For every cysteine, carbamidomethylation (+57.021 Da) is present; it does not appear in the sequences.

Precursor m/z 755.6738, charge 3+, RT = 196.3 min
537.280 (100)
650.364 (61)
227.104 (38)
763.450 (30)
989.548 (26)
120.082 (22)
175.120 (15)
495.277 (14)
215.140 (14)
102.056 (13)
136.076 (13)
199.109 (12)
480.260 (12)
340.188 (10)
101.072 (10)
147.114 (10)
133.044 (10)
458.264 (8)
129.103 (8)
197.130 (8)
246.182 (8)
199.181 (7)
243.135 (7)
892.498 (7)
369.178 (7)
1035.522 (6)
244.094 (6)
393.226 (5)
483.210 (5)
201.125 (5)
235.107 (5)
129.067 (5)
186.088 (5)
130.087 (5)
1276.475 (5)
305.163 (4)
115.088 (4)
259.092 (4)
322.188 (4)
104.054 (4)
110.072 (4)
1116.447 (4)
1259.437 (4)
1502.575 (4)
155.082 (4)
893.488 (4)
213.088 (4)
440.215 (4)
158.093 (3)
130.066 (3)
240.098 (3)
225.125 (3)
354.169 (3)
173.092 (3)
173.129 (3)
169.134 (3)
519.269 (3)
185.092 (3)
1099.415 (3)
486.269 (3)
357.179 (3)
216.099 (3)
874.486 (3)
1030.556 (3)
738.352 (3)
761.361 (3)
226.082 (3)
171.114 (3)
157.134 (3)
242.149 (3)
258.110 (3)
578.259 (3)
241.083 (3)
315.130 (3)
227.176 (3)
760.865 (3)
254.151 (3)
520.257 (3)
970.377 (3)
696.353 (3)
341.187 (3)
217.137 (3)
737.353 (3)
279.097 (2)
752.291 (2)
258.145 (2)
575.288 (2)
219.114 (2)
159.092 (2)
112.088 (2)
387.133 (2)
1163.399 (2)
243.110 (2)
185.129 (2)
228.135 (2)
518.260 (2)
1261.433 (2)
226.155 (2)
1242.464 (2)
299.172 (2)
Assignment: (carb)-NQIAN(deam)ELCECPELLGSAFR
Estimated confidence: 30%
Alternative assignments: (carb)-N(deam)QIANELCECPELLGSAFR [25%]; (carb)-NQ(deam)IANELCECPELLGSAFR [25%]; (carb)-NQIANELCECPELLGSAFR at M+1 [10%]
Neutral mass: 2264.000 Da
Peak assignments, taking the likeliest candidate: y1 (175.120), y2 (322.188), y3 (393.226), y4 (480.260), y5 (537.280), y6 (650.364), y7 (763.450), y8 (892.498), y9 (989.548), y9^2 (495.277), y10^2 (575.288), b12 (1502.575), y1-NH3 (158.093), y2-NH3 (305.163), y5-H2O (519.269), y5-NH3 (520.257), y8-H2O (874.486), y9-H2O^2 (486.269), int. IA-CO (157.134), int. LG (171.114), int. IA (185.129), int. PE-CO (199.109), int. LL-CO (199.181), int. EL-CO (215.140), int. GSA (216.099), int. AF (219.114), int. EL-H2O (225.125), int. PE (227.104), int. LL (227.176), int. QI (242.149), int. EL (243.135), int. LGS (258.145), int. PEL (340.188), int. ECP (387.133), immonium Q (101.072), immonium E (102.056), immonium R-NH3 (112.088), immonium F (120.082), immonium C(cam) (133.044)

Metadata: The origin of the sample is Homo sapiens. Recorded for this sample: material: cell line; clinical group: cervical cancer; strain: ME180C13. Fragmentation was carried out by HCD.